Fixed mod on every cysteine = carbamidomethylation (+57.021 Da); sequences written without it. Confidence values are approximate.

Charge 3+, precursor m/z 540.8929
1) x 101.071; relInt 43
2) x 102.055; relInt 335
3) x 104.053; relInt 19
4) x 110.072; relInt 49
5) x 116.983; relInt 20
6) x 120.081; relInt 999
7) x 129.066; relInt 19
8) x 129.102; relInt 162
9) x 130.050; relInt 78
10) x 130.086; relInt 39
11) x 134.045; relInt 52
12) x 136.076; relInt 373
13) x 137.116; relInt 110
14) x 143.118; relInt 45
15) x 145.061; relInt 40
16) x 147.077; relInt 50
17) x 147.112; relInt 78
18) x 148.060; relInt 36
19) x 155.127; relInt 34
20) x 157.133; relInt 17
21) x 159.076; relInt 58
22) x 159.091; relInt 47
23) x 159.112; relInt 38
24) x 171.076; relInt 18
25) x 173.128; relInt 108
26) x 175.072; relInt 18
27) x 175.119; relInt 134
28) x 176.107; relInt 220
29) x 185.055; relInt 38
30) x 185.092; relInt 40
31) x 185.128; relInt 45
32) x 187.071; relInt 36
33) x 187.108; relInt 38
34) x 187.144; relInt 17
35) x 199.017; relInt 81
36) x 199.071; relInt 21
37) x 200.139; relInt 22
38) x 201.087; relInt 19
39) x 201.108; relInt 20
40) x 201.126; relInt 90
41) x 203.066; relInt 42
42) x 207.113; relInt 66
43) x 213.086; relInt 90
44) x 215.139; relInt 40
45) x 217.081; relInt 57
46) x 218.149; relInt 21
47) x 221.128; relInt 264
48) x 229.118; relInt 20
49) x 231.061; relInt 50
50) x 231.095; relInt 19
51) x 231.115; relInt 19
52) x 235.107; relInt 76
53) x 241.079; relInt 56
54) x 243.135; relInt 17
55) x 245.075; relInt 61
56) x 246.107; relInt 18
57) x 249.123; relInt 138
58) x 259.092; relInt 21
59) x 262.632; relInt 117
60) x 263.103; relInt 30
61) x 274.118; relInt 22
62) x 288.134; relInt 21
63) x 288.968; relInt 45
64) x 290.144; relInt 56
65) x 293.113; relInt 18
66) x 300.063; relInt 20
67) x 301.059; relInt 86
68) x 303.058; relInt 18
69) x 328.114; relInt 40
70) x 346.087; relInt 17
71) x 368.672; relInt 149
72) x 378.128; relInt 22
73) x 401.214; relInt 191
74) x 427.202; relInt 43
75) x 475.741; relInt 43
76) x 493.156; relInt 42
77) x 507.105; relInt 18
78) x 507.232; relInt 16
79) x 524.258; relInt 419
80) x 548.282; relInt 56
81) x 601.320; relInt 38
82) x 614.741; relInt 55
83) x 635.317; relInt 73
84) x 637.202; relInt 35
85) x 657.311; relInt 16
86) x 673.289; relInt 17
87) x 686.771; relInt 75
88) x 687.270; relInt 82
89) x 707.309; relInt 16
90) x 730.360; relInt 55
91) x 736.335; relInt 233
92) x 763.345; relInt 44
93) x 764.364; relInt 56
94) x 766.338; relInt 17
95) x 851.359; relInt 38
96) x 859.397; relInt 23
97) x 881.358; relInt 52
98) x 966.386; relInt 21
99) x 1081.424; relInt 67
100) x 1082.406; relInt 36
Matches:
  FTGSFDDDPDPHRD: high
Mods: none; Monoisotopic mass: 1619.6488 Da; Intensity explained: 42%; Bond coverage: 10 of 13; Protein match: Protein transport protein Sec16A (SEC16A, O15027); Protein's organism: Homo sapiens; Residues the ladder does not order: F1-T2, G3-S4, P9-D10
Assigned peaks: 134.045: y1+, 290.144: y2+, 427.202: y3+, 524.258: y4+, 262.632: y4++, 736.335: y6+, 368.672: y6++, 851.359: y7+, 966.386: y8+, 1081.424: y9+, 614.741: y10++, 686.771: y12++, 249.123: b2+, 507.232: y4-NH3+, 231.115: b2-H2O+, 288.134: b3-H2O+, 221.128: a2+, 246.107: internal-TGS, 328.114: internal-DDP, 346.087: internal-DDD, 378.128: internal-FDD, 493.156: internal-FDDD, 110.072: imm H, 120.081: imm F, 687.270: y12++ isotope

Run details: Sample species: Homo sapiens. Recorded for this sample: material: breast tumour tissue (FFPE) spiked with super-SILAC mix. Ion dissociation was performed by HCD.